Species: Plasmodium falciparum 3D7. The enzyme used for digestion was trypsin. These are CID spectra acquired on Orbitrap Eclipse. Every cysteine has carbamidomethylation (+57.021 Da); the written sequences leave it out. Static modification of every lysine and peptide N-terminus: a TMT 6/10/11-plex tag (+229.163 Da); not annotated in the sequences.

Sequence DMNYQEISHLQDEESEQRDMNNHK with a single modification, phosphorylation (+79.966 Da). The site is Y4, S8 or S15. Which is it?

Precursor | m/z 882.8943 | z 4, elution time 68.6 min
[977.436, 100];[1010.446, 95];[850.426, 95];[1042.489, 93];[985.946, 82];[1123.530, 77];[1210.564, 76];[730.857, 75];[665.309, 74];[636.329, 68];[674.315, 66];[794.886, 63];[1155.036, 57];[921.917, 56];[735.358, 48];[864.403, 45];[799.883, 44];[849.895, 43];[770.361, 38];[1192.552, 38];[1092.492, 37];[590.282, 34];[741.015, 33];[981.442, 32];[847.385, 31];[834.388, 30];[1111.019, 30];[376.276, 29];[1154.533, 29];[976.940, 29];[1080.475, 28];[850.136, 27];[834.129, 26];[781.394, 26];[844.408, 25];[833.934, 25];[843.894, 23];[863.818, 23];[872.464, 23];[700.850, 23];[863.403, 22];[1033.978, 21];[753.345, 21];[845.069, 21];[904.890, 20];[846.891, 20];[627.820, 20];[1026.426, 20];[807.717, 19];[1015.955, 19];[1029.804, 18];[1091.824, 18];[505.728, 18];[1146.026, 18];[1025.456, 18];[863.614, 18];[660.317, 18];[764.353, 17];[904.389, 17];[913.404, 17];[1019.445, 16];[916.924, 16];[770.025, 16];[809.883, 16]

The site of modification is S15; the peptide is DMNYQEISHLQDEES[+79.9663]EQRDMNNHK. What is seen for b9²⁺ at 674.315, b10²⁺ at 730.857 and b8 at 1210.564 fits S15 and does not fit S8. The modification must be on S15, not on Y4, to fit b6 at 1010.446, b7 at 1123.530 and b8 at 1210.564.

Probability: 99%
Assigned peaks: y1 = 376.276; y5 = 872.464; y8²⁺ = 636.329; y9²⁺ = 700.850; b3 = 590.282; b4 = 753.345; b6 = 1010.446; b7 = 1123.530; b8 = 1210.564; b9²⁺ = 674.315; b10²⁺ = 730.857; b11²⁺ = 794.886; b13²⁺ = 916.924; b14²⁺ = 981.442; y8-NH3²⁺ = 627.820; y10-H3PO4²⁺ = 735.358; y11-H3PO4²⁺ = 799.883; y12-H3PO4²⁺ = 864.403; y12-H2O²⁺ = 904.389; y13-H3PO4²⁺ = 921.917; y14-H3PO4²⁺ = 985.946; y14-NH3²⁺ = 1026.426; y15-H3PO4²⁺ = 1042.489; y16-H3PO4²⁺ = 1111.019; y17-H3PO4²⁺ = 1154.533; b8-H2O = 1192.552; b9-H2O²⁺ = 665.309; b12-NH3²⁺ = 843.894; b15-H3PO4²⁺ = 1015.955; b16-H3PO4²⁺ = 1080.475; y12-H2O²⁺ 13C = 904.890; y17-H3PO4²⁺ 13C = 1155.036